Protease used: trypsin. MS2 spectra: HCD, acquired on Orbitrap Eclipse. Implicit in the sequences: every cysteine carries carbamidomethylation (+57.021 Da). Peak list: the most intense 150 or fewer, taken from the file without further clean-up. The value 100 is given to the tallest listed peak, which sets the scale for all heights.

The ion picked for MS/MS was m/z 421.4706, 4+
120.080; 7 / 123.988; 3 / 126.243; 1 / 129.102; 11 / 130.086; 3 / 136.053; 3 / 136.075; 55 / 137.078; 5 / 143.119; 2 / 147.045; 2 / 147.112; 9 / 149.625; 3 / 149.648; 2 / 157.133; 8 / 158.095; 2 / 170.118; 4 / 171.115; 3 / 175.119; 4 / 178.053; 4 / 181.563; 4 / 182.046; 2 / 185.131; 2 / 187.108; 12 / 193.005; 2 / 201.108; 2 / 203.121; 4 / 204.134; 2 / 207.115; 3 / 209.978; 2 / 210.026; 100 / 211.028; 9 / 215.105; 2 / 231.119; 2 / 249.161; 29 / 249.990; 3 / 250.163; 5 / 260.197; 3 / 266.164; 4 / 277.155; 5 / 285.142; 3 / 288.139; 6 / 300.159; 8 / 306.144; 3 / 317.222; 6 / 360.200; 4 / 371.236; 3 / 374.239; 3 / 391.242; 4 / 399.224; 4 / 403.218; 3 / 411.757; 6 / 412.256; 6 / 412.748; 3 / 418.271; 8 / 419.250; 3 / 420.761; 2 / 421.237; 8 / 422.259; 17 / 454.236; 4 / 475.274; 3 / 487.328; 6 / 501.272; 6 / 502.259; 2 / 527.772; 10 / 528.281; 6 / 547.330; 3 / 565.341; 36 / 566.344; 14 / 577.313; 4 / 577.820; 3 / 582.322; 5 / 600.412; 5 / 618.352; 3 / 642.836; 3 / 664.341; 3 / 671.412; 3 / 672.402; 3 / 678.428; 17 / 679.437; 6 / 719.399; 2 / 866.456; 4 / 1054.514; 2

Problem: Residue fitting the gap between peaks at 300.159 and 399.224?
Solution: Here the gap is 99.065, a match for valine (V) with its residue mass of 99.068.

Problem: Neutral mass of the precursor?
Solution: 1681.853 Da, where the mass equals 4 times (m/z − 1.00728).

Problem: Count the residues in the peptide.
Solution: Residues: 15.

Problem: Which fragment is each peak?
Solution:
147.11: y1
204.13: y2
454.24: y4
582.32: y5
719.40: y6
360.20: y6²⁺
866.46: y7
1054.51: y9
527.77: y9²⁺
577.31: y10²⁺
642.84: y11²⁺
185.13: b2
300.16: b3
399.22: b4
129.10: y1-H2O
130.09: y1-NH3
187.11: y2-NH3
157.13: a2
120.08: immonium F
136.08: immonium Y
137.08: immonium Y iso1

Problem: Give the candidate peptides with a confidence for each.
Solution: ALDVMVSTFHKYSGK - 0.99

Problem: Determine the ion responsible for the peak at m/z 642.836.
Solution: m/z 642.836 represents y11²⁺, namely the last 11 residues (MVSTFHKYSGK), charge 2+.